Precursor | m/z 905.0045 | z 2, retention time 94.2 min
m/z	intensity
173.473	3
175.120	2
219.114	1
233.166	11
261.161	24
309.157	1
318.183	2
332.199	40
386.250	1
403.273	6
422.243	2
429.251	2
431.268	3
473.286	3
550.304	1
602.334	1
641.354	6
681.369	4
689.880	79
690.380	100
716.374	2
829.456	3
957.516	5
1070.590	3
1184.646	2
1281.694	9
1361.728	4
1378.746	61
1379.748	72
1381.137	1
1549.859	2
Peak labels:
y_1: 175.120
y_4: 473.286
y_5: 602.334
y_6: 716.374
y_7: 829.456
y_8: 957.516
y_10: 1184.646
y_11: 1281.694
y_11++: 641.354
y_12: 1378.746
y_12++: 689.880
b_2: 261.161
b_3: 332.199
b_4: 431.268
y_12-NH3: 1361.728
y_12-NH3++: 681.369
a_2: 233.166
a_4: 403.273
FA internal: 219.114
PPN internal: 309.157
FAV internal: 318.183
PPNL internal: 422.243
PPNLQ internal: 550.304
y_12++ iso1: 690.380
y_12 iso1: 1379.748
Top candidate: LFAVPPNLQLNEQGLR
Confidence: 0.99
PTMs: none | Formula: C82H133N23O23 | Share of listed intensity explained: 98% | Bonds covered: 11 of 15 | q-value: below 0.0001 | Neutral mass: 1807.994 Da | Residues whose order the peaks leave open: L1-F2, N7-L8, Q13-L15

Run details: Organism: Sus scrofa. Digestion protease: trypsin. Which instrument? Orbitrap Fusion.